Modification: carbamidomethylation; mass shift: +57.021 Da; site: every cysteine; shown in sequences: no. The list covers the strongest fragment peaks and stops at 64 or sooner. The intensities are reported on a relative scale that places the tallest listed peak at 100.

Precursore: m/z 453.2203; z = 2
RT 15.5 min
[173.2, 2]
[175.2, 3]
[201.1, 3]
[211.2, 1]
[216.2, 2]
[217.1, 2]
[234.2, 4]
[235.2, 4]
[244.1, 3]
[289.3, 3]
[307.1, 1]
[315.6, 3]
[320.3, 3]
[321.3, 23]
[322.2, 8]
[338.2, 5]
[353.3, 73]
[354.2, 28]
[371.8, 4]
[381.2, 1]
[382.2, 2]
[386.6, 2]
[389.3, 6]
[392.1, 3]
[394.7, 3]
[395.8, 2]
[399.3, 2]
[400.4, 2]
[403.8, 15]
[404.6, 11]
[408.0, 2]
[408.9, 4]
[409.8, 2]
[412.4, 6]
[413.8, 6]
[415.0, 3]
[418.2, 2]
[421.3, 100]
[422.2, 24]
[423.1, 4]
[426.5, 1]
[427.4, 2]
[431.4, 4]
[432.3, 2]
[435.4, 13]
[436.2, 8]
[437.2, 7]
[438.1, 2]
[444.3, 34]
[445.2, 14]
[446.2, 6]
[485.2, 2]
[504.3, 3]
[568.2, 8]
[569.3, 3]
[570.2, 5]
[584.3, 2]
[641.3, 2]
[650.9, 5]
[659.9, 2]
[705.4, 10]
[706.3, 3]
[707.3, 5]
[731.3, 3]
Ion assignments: 175.2: y1, 201.1: b2, 320.3: b3-H2O, 322.2: y2, 338.2: b3, 353.3: y5(2+), 403.8: y6(2+), 421.3: y3, 422.2: y3+i, 444.3: p-H2O(2+), 485.2: b4, 568.2: y4, 569.3: y4+i, 584.3: b5, 705.4: y5, 706.3: y5+i, 731.3: b6
Peptide call: VTHM[Oxidation]VM[Oxidation]R (very high, 99%)
PTMs: oxidation on M4 and oxidation on M6 | Precursor mass error: +0.2 ppm | Explained intensity: 57% | Backbone bonds with an ion: 6 of 6 | Observed mass: 904.426 Da

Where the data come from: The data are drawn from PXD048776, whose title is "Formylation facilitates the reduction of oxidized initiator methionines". Sample organism: Escherichia coli. Conditions of this sample: method: C18 nanoLC, Orbitrap Fusion Lumos, positive mode, DDA CID. Cleaved with trypsin. Which fragmentation method? CID. Low-resolution MS/MS; allow 0.5 m/z on fragment masses.